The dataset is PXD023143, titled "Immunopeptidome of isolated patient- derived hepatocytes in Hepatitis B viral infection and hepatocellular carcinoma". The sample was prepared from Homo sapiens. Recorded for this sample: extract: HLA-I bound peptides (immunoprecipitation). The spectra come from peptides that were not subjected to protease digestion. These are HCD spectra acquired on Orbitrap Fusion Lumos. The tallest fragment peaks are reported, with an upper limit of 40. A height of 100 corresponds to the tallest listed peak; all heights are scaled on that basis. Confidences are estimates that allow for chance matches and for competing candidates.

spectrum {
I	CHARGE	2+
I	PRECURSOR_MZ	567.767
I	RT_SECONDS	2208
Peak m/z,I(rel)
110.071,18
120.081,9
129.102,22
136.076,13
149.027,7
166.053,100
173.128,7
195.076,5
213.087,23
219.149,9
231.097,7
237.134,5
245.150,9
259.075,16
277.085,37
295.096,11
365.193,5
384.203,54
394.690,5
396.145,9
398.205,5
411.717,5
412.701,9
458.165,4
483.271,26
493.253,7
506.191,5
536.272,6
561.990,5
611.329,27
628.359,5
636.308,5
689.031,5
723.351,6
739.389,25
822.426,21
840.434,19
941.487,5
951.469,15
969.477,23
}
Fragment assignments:
ion	m/z
H immonium	110.071
F immonium	120.081
y1	166.053
a2	219.149
y2-CH4SO	231.097
int(HV)	237.134
y2-H2O	277.085
y2	295.096
int(HVQ)	365.193
b3	384.203
y3	396.145
b7-H2O^2	411.717
b4	483.271
int(HVQQ)	493.253
y4-H2O	506.191
b5	611.329
b6	739.389
b7-H2O	822.426
b7	840.434
a8	941.487
b8-H2O	951.469
b8	969.477
What it could be:
1) VFHVQQTEM[Oxidation]	0.99
Mods: oxidation on M9; Formula: C49H75N13O16S; Calculated mass: 1133.5175 Da; Matched intensity: 74%; Backbone bonds with an ion: 6 of 8; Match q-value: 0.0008; Source protein: Signal-regulatory protein delta (SIRPD, Q9H106); Protein positions: 29-37; Order taken from the database: V1-H3